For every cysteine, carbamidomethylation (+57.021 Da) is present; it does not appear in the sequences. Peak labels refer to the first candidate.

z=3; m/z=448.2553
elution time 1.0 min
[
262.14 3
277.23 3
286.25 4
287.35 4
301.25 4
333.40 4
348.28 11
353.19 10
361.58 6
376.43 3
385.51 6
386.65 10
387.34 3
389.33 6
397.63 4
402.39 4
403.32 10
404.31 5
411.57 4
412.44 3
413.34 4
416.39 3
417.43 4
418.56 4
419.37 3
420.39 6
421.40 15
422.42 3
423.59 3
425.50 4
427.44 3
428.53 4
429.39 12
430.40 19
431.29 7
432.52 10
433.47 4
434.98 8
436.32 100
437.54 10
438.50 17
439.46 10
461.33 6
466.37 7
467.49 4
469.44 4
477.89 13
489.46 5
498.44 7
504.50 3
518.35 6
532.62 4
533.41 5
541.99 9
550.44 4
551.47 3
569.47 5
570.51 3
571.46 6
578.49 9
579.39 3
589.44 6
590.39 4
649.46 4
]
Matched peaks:
ion	m/z
y4	348.28
y5 +I	461.33
y8 2+ +PTL	386.65
y9 2+ +S	430.40
y9-H2O 2+	421.40
y10-H2O 2+	477.89
y11-H2O 2+	541.99
b3-H2O	353.19
Suggested sequence: EIQLSPTLIGGSK
ID confidence: toss-up
Competing matches: EIQLSPTLLGGSK - toss-up
Mass alone cannot separate the I and L versions.
Precursor neutral mass: 1341.744 Da

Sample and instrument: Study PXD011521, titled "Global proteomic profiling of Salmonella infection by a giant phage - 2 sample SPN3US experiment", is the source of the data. The proteins were cleaved with trypsin. Tandem mass spectra were obtained on LTQ Orbitrap Velos. The fragment scans are low resolution (about ±0.5 m/z).